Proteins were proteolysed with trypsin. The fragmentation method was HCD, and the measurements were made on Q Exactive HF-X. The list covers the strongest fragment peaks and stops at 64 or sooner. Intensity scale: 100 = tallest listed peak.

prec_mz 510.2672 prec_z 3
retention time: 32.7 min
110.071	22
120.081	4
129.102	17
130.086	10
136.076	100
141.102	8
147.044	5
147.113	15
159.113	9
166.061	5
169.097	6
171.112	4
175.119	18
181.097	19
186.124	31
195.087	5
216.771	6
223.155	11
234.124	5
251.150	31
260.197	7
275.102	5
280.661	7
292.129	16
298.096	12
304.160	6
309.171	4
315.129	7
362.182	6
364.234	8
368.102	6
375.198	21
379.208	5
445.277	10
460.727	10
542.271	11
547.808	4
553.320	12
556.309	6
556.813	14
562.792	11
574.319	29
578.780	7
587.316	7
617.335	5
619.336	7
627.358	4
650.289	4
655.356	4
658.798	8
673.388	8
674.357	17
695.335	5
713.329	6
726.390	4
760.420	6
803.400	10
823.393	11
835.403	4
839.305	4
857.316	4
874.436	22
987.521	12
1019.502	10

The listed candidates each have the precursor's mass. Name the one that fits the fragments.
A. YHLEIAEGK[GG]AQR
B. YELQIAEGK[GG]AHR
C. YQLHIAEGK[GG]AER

C; YQLHIAEGK[GG]AER. Tally of matched b and y ions: 1 for A, 1 for B and 15 for C.

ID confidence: 99%
Labelled peaks: 110.071 imm(H), 136.076 imm(Y), 175.119 y1, 223.155 int(LH-CO), 251.150 int(LH), 275.102 b2-NH3, 292.129 b2, 304.160 y2, 309.171 y4(2+), 364.234 int(LHI), 375.198 y3, 379.208 int(QLH), 542.271 b4, 562.792 y9(2+), 617.335 y4, 619.336 y10(2+), 627.358 a5, 655.356 b5, 674.357 y5, 726.390 b6, 803.400 y6, 874.436 y7, 987.521 y8